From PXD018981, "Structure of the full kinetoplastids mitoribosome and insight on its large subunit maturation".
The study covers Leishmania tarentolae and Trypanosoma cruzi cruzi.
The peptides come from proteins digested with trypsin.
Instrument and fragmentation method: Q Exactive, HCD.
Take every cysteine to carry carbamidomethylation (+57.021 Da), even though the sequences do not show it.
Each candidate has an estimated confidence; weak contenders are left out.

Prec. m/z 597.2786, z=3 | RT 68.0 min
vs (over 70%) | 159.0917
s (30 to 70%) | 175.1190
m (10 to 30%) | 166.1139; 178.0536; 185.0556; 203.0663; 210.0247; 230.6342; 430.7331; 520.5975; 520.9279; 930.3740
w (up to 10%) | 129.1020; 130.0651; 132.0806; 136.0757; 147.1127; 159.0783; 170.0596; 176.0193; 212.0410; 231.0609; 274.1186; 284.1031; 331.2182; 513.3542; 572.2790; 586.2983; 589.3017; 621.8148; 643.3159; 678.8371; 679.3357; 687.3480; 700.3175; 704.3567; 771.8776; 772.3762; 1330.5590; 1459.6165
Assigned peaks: 159.08 SA internal, 159.09 immonium W, 166.11 y2^2, 175.12 y1, 203.07 a2, 230.63 y3^2, 231.06 b2, 331.22 y2, 430.73 y7^2, 520.60 y13^3, 520.93 y13^3 13C, 572.28 y4-NH3, 586.30 y10-NH3^2, 589.30 y4, 621.81 y11-NH3^2, 643.32 y5-NH3, 678.84 y12-NH3^2, 679.34 y12-NH3^2 13C, 687.35 y12^2, 771.88 y13-NH3^2, 772.38 y13-NH3^2 13C, 930.37 b8, 1330.56 b12, 1459.62 b13
Candidate peptides:
1. DDWNAGRDLSAEERR, 99%
Modified residues: none; Chemical formula: C72H112N26O28; Bond coverage: 7 of 14; Species: Leishmania tarentolae; Neutral mass: 1788.814 Da